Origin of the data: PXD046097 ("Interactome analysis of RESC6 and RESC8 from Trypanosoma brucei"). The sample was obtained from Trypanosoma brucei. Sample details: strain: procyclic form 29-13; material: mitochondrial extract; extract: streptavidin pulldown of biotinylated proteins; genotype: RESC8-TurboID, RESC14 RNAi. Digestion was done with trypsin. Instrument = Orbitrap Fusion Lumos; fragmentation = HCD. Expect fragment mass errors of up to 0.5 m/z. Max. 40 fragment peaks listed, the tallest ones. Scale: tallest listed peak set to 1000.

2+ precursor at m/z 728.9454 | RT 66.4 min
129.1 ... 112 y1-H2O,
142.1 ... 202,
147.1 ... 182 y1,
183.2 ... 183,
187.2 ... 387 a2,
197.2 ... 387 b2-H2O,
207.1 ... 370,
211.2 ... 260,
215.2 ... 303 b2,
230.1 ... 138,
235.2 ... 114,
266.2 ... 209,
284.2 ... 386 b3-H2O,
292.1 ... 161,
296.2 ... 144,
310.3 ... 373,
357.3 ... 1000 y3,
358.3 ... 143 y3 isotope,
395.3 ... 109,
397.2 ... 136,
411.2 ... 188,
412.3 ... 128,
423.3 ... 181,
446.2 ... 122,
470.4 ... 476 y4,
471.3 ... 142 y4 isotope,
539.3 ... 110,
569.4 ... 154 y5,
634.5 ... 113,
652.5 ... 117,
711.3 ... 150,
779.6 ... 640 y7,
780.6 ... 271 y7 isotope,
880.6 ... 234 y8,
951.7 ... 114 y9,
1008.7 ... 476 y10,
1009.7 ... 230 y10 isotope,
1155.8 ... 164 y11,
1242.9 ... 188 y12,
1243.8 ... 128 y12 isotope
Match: LTSFGATPLVLPLK
ID confidence: 99%
Precursor error: +4.2 ppm; Matched intensity: 64%; Backbone bonds with an ion: 10 of 13; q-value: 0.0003